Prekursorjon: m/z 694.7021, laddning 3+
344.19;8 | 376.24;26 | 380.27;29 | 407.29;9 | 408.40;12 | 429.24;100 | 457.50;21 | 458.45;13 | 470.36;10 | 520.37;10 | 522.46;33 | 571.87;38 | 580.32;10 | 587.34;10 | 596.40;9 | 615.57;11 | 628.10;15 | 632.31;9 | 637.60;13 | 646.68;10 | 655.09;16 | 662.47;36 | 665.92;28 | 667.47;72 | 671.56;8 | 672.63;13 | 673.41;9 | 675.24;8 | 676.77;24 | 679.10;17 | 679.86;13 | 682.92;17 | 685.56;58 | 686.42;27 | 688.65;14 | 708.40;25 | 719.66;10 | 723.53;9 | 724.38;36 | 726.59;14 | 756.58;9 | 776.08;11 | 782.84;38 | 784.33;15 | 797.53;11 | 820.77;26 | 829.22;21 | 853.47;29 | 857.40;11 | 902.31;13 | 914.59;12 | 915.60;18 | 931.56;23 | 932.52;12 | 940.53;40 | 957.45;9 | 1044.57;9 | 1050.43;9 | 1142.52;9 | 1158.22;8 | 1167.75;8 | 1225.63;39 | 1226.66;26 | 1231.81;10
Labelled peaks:
429.24 → a2 or b6^2
667.47 → y6
940.53 → y9
1225.63 → y11
571.87 → b8^2
724.38 → y7
522.46 → b7^2
853.47 → y8
1226.66 → y11 M+1
708.40 → b11^2
615.57 → b9^2
857.40 → b6
520.37 → y10^2
719.66 → y13^2
ID: (tmt)-RASTPDWVSEGPQPGLR
Confidence: secure, 99%
PTMs: a TMT 6/10/11-plex tag on the N-terminus
Molecular formula: C88[13C]4H145N26[15N]O28
Share of listed intensity explained: 38%
Bonds covered: 7 of 16
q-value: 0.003
Termini: one end was not made by the enzyme
Order taken from the database: R1-T4, P5-D6, P12-R17

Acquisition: The sample is from Homo sapiens. The sample: fraction: 18. Protease used: trypsin. The peptide ions were fragmented by CID; the mass spectrometer was Orbitrap Fusion Lumos. Fragments were measured at unit resolution, so match them within 0.5 m/z.